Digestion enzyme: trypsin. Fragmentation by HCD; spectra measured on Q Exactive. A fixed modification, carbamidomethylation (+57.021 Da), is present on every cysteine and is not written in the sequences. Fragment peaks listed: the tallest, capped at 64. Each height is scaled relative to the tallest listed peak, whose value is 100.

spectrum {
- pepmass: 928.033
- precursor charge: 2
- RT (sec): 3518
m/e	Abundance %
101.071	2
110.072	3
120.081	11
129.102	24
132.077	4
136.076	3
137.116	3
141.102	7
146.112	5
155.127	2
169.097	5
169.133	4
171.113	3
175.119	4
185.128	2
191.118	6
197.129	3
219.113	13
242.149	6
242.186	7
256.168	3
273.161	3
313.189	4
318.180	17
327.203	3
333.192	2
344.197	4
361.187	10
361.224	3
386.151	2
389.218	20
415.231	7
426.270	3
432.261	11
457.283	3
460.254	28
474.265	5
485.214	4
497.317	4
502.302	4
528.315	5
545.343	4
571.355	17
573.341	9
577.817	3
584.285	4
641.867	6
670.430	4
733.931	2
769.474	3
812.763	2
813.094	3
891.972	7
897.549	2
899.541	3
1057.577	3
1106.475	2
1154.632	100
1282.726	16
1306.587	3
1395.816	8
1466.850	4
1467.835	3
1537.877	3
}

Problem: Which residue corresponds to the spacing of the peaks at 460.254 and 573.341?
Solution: Here the gap is 113.087, a match for leucine or isoleucine (L/I) with its residue mass of 113.084.

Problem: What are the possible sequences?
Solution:
1. AFVAALKPCQVVPIVSR (99%)

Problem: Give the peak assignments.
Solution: 175.119 [y1]; 571.355 [y5]; 897.549 [y8]; 1057.577 [y9]; 1154.632 [y10]; 577.817 [y10^2]; 1282.726 [y11]; 641.867 [y11^2]; 1395.816 [y12]; 1466.850 [y13]; 733.931 [y13^2]; 1537.877 [y14]; 219.113 [b2]; 318.180 [b3]; 389.218 [b4]; 460.254 [b5]; 573.341 [b6]; 191.118 [a2]; 361.224 [a4]; 432.261 [a5]; 545.343 [a6]; 169.133 [internal-VP-28]; 171.113 [internal-VA]; 185.128 [internal-AL]; 197.129 [internal-VP]; 242.149 [internal-VAA]; 242.186 [internal-LK]; 327.203 [internal-QVV]; 386.151 [internal-PCQ]; 485.214 [internal-PCQV]; 584.285 [internal-PCQVV]; 101.071 [imm Q]; 120.081 [imm F]

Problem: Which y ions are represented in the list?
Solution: y1, y5, y8, y9, y10, y11, y12, y13 and y14.

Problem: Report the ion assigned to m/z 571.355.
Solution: You are looking at y5 at m/z 571.355, which corresponds to the last 5 residues (PIVSR), charge 1+.